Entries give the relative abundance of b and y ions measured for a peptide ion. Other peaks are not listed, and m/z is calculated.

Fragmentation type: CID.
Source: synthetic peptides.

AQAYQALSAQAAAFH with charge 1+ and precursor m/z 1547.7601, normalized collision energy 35
  434.203(13) = b4
  516.257(127) = y5
  562.262(73) = b5
  633.299(99) = b6
  644.315(343) = y6
  715.352(292) = y7
  746.383(210) = b7
  802.384(853) = y8
  833.415(217) = b8
  904.452(420) = b9
  915.468(617) = y9
  986.505(523) = y10
  1032.511(287) = b10
  1103.548(717) = b11
  1114.564(369) = y11
  1174.585(765) = b12
  1245.622(889) = b13
  1277.627(258) = y12
  1348.664(432) = y13
  1392.691(999) = b14

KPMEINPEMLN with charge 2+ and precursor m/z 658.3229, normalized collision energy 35
  226.155(40) = b2
  246.145(135) = y2
  300.165(23) = b5++
  357.186(85) = b6++
  357.195(85) = b3
  377.185(58) = y3
  470.234(123) = b8++
  486.238(139) = b4
  506.228(34) = y4
  535.754(743) = b9++
  592.296(999) = b10++
  599.322(388) = b5
  603.281(494) = y5
  713.365(483) = b6
  717.324(186) = y6
  810.418(40) = b7
  830.408(94) = y7
  939.460(273) = b8
  959.450(154) = y8
  1070.501(692) = b9
  1090.491(22) = y9
  1183.585(388) = b10
  1187.543(42) = y10

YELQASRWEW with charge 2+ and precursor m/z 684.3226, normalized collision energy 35
  205.097(154) = y1
  293.113(502) = b2
  334.140(61) = y2
  382.180(4) = y5++
  406.197(178) = b3
  424.717(40) = b7++
  481.728(15) = y7++
  520.219(214) = y3
  534.256(148) = b4
  538.270(365) = y8++
  582.278(999) = b9++
  602.791(21) = y9++
  605.293(170) = b5
  676.320(173) = y4
  692.325(24) = b6
  763.352(545) = y5
  834.389(681) = y6
  848.426(526) = b7
  962.448(373) = y7
  1034.505(419) = b8
  1075.532(395) = y8
  1163.548(994) = b9
  1204.575(12) = y9

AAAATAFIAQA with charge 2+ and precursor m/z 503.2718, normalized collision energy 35
  143.081(2) = b2
  214.119(83) = b3
  218.114(187) = y2
  285.156(155) = b4
  289.151(547) = y3
  386.203(347) = b5
  402.235(838) = y4
  457.241(815) = b6
  549.303(756) = y5
  604.309(788) = b7
  620.340(323) = y6
  717.393(999) = b8
  721.388(231) = y7
  788.430(421) = b9
  792.425(78) = y8
  863.462(66) = y9
  916.489(216) = b10
  934.499(7) = y10

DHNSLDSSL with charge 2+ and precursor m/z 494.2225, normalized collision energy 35
  219.134(340) = y2
  253.093(33) = b2
  306.166(247) = y3
  367.136(16) = b3
  385.159(90) = b7++
  421.193(353) = y4
  428.675(913) = b8++
  454.168(73) = b4
  534.277(36) = y5
  567.252(458) = b5
  621.309(15) = y6
  682.279(521) = b6
  735.352(25) = y7
  769.311(516) = b7
  856.343(999) = b8
  872.411(1) = y8

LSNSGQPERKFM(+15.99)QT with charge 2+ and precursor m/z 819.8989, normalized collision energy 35
  248.124(18) = y2
  315.166(15) = b3
  395.159(55) = y3
  402.198(31) = b4
  459.220(31) = b5
  478.237(26) = y7++
  485.241(2) = b9++
  526.763(29) = y8++
  542.228(60) = y4
  549.289(15) = b10++
  587.278(173) = b6
  590.793(21) = y9++
  619.303(67) = y10++
  622.823(127) = b11++
  662.819(142) = y11++
  670.323(92) = y5
  684.331(16) = b7
  696.340(225) = b12++
  719.841(247) = y12++
  760.370(539) = b13++
  763.357(247) = y13++
  813.374(14) = b8
  826.424(135) = y6
  955.467(18) = y7
  969.475(181) = b9
  1052.519(999) = y8
  1097.570(328) = b10
  1180.578(43) = y9
  1237.599(71) = y10
  1244.638(252) = b11
  1324.631(23) = y11
  1391.674(78) = b12
  1438.674(6) = y12
  1525.706(3) = y13

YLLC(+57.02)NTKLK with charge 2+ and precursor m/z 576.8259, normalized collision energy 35
  245.173(1) = y4++
  260.197(70) = y2
  277.155(393) = b2
  302.195(1) = y5++
  388.292(39) = y3
  390.239(56) = b3
  447.231(3) = b7++
  489.340(80) = y4
  495.294(324) = y8++
  550.269(31) = b4
  603.382(224) = y5
  664.312(13) = b5
  763.413(710) = y6
  765.360(41) = b6
  876.497(999) = y7
  893.455(68) = b7
  989.581(71) = y8
  1006.539(215) = b8

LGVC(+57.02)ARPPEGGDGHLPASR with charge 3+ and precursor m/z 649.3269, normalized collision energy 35
  215.624(11) = y4++
  262.151(12) = y2
  270.181(36) = b3
  272.166(18) = y5++
  329.179(33) = b6++
  333.188(14) = y3
  340.696(61) = y6++
  369.206(140) = y7++
  426.720(40) = y8++
  430.212(769) = b4
  430.241(769) = y4
  455.230(62) = y9++
  483.741(161) = y10++
  490.753(28) = b9++
  501.249(76) = b5
  519.263(42) = b10++
  543.325(323) = y5
  547.774(39) = b11++
  548.263(59) = y11++
  596.789(94) = y12++
  605.288(92) = b12++
  633.798(115) = b13++
  645.315(16) = y13++
  657.350(120) = b6
  680.384(76) = y6
  702.328(457) = b14++
  723.366(175) = y14++
  737.405(217) = y7
  754.403(29) = b7
  758.870(786) = b15++
  758.884(786) = y15++
  807.396(20) = b16++
  838.900(999) = y16++
  851.456(12) = b8
  852.432(40) = y8
  886.431(53) = b18++
  888.434(135) = y17++
  909.454(62) = y9
  916.945(396) = y18++
  966.475(45) = y10
  980.498(97) = b9
  1037.520(13) = b10
  1094.541(29) = b11
  1095.518(21) = y11
  1192.571(15) = y12
  1209.568(104) = b12
  1266.590(56) = b13
  1289.623(6) = y13
  1403.648(1) = b14
  1516.733(1) = b15
  1516.761(1) = y15

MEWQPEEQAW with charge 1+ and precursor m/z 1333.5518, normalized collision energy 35
  404.193(1) = y3
  447.170(16) = b3
  533.235(8) = y4
  575.228(41) = b4
  662.278(3) = y5
  672.281(5) = b5
  759.331(964) = y6
  801.324(52) = b6
  887.389(73) = y7
  930.366(183) = b7
  1058.425(361) = b8
  1073.469(178) = y8
  1129.462(999) = b9
  1202.511(2) = y9

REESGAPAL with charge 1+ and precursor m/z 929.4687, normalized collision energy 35
  286.151(145) = b2
  300.192(71) = y3
  371.229(41) = y4
  415.194(482) = b3
  428.250(138) = y5
  502.226(50) = b4
  559.247(497) = b5
  630.284(792) = b6
  644.325(81) = y7
  727.337(77) = b7
  798.374(999) = b8

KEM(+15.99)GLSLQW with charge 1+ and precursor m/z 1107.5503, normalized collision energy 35
  333.156(20) = y2
  405.180(50) = b3
  446.240(20) = y3
  462.202(18) = b4
  533.272(20) = y4
  575.286(192) = b5
  646.356(70) = y5
  662.318(113) = b6
  703.377(51) = y6
  775.402(548) = b7
  850.413(128) = y7
  903.460(999) = b8
  979.455(87) = y8

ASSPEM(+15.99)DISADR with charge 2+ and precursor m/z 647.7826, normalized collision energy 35
  246.108(5) = b3
  290.146(25) = y2
  343.161(7) = b4
  361.183(36) = y3
  412.184(3) = y7++
  448.215(166) = y4
  472.204(7) = b5
  476.706(11) = y8++
  525.232(999) = y9++
  561.299(41) = y5
  568.748(675) = y10++
  612.264(45) = y11++
  619.239(472) = b6
  676.326(49) = y6
  734.266(14) = b7
  823.361(69) = y7
  847.350(55) = b8
  934.382(14) = b9
  952.404(21) = y8
  1005.419(9) = b10
  1049.457(97) = y9
  1120.446(23) = b11
  1136.489(44) = y10
  1223.521(1) = y11